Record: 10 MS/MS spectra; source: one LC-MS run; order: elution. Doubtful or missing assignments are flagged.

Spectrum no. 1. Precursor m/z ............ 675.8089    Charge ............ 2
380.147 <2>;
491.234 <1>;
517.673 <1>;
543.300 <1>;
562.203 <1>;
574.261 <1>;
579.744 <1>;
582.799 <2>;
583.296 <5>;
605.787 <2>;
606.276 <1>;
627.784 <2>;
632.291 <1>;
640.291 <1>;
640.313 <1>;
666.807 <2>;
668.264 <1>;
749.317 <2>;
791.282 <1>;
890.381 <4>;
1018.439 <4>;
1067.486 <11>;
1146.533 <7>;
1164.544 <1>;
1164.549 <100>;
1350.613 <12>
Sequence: ADPPY(+79.97)THTIQK
Confidence: 0.85
Also possible: -
Marked peaks: y9-NH3 2+ = 574.261; y10 2+ = 640.291; parent-H2O 2+ = 666.807; y8 = 1067.486; y9-H2O = 1146.533; y9 = 1164.544; parent = 1350.613

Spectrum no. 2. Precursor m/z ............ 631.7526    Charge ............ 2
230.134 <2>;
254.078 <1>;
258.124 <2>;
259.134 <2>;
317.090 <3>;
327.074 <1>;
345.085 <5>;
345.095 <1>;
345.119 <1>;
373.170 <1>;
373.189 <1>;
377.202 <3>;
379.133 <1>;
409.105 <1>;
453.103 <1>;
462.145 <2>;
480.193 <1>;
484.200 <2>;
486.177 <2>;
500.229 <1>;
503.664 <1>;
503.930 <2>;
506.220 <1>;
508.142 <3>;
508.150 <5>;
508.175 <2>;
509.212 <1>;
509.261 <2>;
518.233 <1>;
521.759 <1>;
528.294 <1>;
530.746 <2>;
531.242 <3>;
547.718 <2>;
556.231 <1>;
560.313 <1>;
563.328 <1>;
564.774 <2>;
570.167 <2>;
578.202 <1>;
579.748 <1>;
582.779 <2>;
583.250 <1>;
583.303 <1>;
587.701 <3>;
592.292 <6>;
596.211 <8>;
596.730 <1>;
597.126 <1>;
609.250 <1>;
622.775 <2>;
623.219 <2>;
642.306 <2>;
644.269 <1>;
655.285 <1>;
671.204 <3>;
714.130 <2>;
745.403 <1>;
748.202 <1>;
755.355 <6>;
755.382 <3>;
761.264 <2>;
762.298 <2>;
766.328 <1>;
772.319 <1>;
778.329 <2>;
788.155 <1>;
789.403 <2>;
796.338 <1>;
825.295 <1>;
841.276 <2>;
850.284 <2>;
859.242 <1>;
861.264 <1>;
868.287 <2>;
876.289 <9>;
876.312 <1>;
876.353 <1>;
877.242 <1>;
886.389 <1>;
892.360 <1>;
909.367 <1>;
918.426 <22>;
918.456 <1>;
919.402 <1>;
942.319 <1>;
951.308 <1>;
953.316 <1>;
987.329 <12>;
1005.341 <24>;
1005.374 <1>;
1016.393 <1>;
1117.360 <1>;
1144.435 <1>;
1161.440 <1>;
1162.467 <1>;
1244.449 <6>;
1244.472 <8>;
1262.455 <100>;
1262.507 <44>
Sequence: TY(+79.97)YYNTETK
Confidence: 0.90
Also possible: -
Marked peaks: a2 = 317.090; b2-H2O = 327.074; b2 = 345.085; y3 = 377.202; b3 = 508.150; y5 = 592.292; b4 = 671.204; y6 = 755.355; b6-H2O = 868.287; y7 = 918.426; y8-NH3 = 1144.435; y8 = 1161.440

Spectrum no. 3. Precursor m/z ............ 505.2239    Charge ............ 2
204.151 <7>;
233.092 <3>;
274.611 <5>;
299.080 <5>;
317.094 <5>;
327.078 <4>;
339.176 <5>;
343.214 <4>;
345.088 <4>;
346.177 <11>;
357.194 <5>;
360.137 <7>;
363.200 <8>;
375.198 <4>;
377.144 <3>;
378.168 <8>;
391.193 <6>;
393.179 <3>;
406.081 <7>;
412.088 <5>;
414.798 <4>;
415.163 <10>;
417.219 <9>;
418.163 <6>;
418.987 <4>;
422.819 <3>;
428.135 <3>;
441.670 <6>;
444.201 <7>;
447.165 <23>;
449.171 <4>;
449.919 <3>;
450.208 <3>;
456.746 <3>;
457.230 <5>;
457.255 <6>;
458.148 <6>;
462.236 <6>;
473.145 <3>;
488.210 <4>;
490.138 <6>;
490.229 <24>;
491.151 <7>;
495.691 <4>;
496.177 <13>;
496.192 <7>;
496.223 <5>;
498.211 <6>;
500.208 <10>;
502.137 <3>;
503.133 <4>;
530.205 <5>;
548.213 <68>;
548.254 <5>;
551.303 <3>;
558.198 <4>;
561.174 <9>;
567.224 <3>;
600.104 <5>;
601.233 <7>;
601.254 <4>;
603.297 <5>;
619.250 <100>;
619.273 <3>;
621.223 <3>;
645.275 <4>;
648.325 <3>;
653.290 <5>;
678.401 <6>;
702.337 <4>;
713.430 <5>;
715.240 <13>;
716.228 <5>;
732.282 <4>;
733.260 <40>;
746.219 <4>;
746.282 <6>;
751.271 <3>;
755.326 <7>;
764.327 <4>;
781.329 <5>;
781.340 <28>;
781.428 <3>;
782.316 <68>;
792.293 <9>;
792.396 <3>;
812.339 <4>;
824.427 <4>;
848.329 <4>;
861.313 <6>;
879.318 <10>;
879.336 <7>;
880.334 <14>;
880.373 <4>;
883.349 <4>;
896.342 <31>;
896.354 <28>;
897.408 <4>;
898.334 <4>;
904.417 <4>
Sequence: LNYATY(+79.97)GK
Confidence: 0.99
Also possible: -
Marked peaks: y4 2+ = 274.611; a3 = 363.200; y3 = 447.165; b4 = 462.236; internal-ATY(+79.97)G = 473.145; parent-H2O 2+ = 496.223; y4-H2O = 530.205; y4 = 548.213; y5-H2O = 601.233; y5 = 619.250; y6 = 782.316; y7-NH3 = 879.336; y7 = 896.354

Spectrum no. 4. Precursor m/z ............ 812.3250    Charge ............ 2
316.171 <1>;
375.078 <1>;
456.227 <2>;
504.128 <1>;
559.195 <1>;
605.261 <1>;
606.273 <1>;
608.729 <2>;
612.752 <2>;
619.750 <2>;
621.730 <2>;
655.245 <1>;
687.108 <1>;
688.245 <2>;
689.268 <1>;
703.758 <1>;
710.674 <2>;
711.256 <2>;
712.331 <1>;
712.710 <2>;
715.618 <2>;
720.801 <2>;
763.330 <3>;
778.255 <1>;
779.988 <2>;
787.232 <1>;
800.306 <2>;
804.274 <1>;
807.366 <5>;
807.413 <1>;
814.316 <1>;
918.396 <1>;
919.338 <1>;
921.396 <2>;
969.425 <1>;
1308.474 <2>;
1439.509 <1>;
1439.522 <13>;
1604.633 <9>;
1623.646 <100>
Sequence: AIMY(+79.97)EETTY(+79.97)SKK
Confidence: 0.95
Also possible: -
Marked peaks: b3 = 316.171; b4 = 559.195; y4 = 605.261; b5 = 688.245; y10-H2O 2+ = 711.256; parent-H3PO4 2+ = 763.330; y6 = 807.366; y7-H2O = 918.396; y9 = 1308.474; y10 = 1439.522; parent = 1623.646

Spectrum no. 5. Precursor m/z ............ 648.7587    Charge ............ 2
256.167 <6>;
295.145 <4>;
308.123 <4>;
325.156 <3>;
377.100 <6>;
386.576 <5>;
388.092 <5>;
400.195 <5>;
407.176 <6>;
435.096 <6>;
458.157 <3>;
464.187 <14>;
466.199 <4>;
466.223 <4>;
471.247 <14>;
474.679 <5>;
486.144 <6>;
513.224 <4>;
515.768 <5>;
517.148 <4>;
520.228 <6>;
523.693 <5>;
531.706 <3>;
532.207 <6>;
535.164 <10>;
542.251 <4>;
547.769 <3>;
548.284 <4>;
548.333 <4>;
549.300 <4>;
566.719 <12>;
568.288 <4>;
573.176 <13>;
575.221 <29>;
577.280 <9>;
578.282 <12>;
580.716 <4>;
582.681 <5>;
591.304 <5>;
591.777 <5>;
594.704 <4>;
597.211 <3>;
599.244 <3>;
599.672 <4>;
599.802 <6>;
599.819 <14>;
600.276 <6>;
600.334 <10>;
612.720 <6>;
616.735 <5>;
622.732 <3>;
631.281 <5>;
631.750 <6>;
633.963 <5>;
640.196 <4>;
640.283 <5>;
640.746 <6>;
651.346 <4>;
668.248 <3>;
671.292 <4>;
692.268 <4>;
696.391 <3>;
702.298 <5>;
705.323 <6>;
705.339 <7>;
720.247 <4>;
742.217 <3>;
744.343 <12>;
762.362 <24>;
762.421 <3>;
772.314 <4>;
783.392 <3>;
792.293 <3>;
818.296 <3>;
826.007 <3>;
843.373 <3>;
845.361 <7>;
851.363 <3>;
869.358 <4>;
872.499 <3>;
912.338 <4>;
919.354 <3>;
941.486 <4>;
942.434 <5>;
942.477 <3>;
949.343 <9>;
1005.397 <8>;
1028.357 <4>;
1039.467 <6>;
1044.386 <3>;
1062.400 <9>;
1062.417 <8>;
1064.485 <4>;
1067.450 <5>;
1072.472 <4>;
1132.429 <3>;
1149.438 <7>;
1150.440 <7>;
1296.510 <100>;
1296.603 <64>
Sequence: FSGY(+79.97)GQLC(+57.02)ER
Confidence: 0.99
Also possible: -
Marked peaks: internal-SGY(+79.97) = 388.092; y3 = 464.187; internal-GY(+79.97)GQ = 486.144; b4-H2O = 517.148; y8 2+ = 531.706; b4 = 535.164; y9-NH3 2+ = 566.719; y9 2+ = 575.221; y4 = 577.280; y5 = 705.339; b6 = 720.247; y6-H2O = 744.343; y6 = 762.362; y7 = 1005.397; y8-H2O = 1044.386; y8 = 1062.400; y9-NH3 = 1132.429; y9 = 1149.438; y9 13C = 1150.440; parent = 1296.510

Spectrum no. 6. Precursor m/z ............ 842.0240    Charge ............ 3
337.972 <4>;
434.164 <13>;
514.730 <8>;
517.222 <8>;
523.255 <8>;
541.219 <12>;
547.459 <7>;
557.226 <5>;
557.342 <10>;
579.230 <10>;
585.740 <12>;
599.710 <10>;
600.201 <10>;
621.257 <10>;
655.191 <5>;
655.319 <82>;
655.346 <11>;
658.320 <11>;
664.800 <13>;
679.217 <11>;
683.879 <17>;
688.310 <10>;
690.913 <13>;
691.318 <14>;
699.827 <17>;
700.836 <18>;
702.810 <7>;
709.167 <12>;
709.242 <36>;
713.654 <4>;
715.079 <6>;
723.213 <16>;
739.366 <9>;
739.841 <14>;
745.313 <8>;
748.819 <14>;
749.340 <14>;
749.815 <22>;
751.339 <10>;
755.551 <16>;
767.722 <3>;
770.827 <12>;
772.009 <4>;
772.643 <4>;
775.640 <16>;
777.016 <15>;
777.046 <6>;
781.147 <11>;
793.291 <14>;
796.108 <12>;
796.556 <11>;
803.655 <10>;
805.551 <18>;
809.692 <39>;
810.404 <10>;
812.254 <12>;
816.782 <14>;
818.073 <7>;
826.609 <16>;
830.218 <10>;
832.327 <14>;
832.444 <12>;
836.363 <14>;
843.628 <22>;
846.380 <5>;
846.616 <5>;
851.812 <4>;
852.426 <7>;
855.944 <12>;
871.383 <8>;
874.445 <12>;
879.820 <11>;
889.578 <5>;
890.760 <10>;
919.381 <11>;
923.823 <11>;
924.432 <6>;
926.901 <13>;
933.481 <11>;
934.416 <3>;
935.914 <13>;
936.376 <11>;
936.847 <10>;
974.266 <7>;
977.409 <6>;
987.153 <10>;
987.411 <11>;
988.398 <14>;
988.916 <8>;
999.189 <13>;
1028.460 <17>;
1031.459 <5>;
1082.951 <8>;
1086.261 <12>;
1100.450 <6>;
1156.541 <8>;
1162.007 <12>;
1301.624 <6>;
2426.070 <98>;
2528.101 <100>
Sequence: NSSYVHGGLDS(+79.97)NGKPADAVY(+79.97)GQK
Confidence: 0.85
Also possible: -
Marked peaks: b4-H2O = 434.164; y9 2+ = 514.730; b6 = 688.310; b14-H3PO4 2+ = 699.827; b7 = 745.313; b14 2+ = 748.819; parent-NH3 3+ = 836.363; y18 2+ = 987.411; y9 = 1028.460; y10 = 1156.541; y21 2+ = 1162.007

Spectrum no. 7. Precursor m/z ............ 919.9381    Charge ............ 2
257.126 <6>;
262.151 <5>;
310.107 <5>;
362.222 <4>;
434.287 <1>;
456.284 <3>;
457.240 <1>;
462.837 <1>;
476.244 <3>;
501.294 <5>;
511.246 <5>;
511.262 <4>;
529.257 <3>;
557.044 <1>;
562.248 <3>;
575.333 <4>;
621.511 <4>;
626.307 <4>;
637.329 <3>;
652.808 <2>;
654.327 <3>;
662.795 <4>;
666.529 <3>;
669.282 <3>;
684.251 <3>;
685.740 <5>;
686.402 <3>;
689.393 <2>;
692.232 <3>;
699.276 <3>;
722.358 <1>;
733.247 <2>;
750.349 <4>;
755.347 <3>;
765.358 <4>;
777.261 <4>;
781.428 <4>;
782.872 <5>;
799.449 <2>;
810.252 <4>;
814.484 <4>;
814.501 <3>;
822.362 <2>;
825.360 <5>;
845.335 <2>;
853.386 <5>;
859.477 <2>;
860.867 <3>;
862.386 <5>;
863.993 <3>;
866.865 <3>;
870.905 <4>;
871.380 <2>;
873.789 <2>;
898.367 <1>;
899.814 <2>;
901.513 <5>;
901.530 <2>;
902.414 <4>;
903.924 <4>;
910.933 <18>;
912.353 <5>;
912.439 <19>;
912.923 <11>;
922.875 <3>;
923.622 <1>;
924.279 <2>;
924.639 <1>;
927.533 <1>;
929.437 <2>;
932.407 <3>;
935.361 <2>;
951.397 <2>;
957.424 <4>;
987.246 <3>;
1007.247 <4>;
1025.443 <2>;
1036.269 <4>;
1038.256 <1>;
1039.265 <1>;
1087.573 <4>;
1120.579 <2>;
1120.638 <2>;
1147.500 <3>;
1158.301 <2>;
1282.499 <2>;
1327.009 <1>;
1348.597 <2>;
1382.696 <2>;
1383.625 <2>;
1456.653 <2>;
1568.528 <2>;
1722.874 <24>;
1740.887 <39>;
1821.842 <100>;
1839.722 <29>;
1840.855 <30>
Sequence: QQSIAGS(+79.97)ADSKPIDVSR
Confidence: 0.90
Also possible: -
Marked peaks: b2 = 257.126; y2 = 262.151; b4 = 457.240; y4 = 476.244; b5-NH3 = 511.246; b7-H3PO4 = 654.327; y15-H2O 2+ = 782.872; y7 = 814.484; y8 = 901.513; parent-H2O 2+ = 910.933; y10 = 1087.573

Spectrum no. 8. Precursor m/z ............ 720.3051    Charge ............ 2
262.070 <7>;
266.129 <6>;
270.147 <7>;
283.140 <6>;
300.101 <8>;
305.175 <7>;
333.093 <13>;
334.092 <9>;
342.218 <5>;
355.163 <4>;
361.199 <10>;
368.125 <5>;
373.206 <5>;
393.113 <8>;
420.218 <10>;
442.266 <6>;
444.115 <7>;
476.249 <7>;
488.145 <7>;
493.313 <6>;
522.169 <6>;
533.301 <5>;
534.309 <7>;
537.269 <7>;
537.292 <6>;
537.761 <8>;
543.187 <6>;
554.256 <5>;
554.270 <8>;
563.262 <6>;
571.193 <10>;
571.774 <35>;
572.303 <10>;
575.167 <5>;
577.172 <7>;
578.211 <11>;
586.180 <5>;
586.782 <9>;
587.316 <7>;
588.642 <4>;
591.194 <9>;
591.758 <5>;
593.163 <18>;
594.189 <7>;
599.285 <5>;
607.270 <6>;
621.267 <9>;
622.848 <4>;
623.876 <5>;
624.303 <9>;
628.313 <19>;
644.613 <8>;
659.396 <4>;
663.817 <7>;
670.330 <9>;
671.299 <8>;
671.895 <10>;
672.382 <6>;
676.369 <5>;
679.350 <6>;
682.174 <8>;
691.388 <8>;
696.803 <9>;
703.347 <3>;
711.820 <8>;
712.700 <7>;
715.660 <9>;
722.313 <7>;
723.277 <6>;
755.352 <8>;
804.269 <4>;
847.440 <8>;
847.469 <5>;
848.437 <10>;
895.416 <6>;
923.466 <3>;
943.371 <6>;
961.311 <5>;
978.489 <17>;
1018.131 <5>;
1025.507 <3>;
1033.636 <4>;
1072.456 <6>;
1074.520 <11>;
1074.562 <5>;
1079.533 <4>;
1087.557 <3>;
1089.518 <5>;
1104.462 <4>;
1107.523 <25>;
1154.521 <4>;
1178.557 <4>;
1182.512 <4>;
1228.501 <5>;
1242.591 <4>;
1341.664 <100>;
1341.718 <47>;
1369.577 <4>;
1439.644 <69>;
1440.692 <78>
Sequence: AAASAHPLQMEAY(+79.97)
Confidence: 0.90
Also possible: -
Marked peaks: b4-H2O = 283.140; y3-H2O = 444.115; b11 2+ = 554.270; y4-H2O = 575.167; y4 = 593.163; b9 = 847.440; b10 = 978.489; a11 = 1079.533; b11-H2O = 1089.518; b11 = 1107.523; b12 = 1178.557

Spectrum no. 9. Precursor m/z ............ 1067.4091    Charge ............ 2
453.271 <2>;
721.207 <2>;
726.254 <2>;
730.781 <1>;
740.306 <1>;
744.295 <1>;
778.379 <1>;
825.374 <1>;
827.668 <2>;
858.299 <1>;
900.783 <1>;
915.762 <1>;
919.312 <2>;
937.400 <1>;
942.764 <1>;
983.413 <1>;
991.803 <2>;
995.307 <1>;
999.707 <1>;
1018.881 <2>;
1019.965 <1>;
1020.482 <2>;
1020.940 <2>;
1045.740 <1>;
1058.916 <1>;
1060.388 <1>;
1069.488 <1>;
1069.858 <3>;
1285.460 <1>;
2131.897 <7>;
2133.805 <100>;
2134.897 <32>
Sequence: LPEIEEY(+79.97)Y(+79.97)DGNTSSNSR
Confidence: 0.25
Also possible: LPEIEEYY(+79.97)DGNTSSNS(+79.97)R 0.05; LPEIEEYY(+79.97)DGNTSS(+79.97)NSR 0.05; LPEIEEYY(+79.97)DGNTS(+79.97)SNSR 0.05
The doubt is over which residue is modified.
Marked peaks, assuming the first: b4 = 453.271; y9 = 937.400; parent = 2133.805

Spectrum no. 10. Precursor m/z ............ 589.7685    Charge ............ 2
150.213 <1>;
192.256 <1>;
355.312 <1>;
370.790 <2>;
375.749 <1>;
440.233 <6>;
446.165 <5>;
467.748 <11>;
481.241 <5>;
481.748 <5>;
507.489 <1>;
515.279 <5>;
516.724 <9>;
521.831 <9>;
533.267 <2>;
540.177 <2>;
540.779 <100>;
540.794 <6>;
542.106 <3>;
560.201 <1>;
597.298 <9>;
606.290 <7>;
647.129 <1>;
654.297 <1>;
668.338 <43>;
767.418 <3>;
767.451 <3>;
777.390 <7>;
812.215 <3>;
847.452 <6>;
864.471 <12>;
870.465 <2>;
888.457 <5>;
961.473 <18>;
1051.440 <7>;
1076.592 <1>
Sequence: FS(+79.97)PVATASYR
Confidence: 0.90
Also possible: -
Marked peaks: parent-H3PO4 2+ = 540.779; y5 = 597.298; y6 = 668.338; y7 = 767.418; y8 = 864.471

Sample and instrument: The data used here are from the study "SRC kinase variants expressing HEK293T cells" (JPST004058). The sample derives from Homo sapiens. Conditions of this sample: strain: HEK293T; material: cell lysate; extract: TiO2 phosphopeptide enrichment. Proteins were proteolysed with trypsin.